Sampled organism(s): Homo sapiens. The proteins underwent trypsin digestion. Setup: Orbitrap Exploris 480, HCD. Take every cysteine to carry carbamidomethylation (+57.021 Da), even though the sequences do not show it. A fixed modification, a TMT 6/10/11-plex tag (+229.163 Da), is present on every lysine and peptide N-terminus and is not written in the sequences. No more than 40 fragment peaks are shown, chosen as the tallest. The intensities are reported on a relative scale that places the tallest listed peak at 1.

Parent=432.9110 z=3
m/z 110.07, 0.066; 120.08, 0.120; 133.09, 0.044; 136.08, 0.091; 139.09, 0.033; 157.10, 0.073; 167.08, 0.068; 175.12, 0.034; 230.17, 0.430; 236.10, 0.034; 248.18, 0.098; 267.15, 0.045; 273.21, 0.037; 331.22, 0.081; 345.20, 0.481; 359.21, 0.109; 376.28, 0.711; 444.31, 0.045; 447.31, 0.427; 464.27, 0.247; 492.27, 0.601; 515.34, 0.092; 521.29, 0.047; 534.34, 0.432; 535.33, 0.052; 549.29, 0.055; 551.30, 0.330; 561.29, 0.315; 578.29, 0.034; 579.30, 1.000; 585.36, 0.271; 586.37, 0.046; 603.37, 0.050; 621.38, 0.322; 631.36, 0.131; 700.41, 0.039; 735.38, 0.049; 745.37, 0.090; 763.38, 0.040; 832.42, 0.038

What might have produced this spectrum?
DFSPSSAK [confident]

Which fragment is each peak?
Imm-F 120.08
intact tag 230.17
b1 345.20
y1 376.28
y2 447.31
a2 464.27
b2 492.27
y3 534.34
a3 551.30
b3-H2O 561.29
b3 579.30
y4-H2O 603.37
y4 621.38
y5-H2O 700.41
a5 735.38
b5-H2O 745.37
b5 763.38